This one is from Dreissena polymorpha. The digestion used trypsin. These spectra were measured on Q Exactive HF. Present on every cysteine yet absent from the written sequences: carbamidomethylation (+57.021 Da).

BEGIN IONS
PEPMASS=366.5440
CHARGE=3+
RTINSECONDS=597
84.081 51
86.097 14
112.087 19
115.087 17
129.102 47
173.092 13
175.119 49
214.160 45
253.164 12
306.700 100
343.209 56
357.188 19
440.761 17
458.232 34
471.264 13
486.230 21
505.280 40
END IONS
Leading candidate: AERELRPAR (prob. 0.95)
Modifications: none | Elemental formula: C45H80N18O14 | Error: +0.0 ppm | Bonds covered: 4 of 8 | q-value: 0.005 | Precursor neutral mass: 1096.610 Da | Residues whose order the peaks leave open: A1-R3, L5-R6, P7-A8
Explained peaks: y1+ +R at 175.119, y3+ +PA at 343.209, y5++ +LR at 306.700, b3+ +AER at 357.188, b4+ +E at 486.230, y7-NH3++ at 440.761, y8-NH3++ at 505.280, a2+ at 173.092, imm L/I at 86.097, imm R-NH3 at 112.087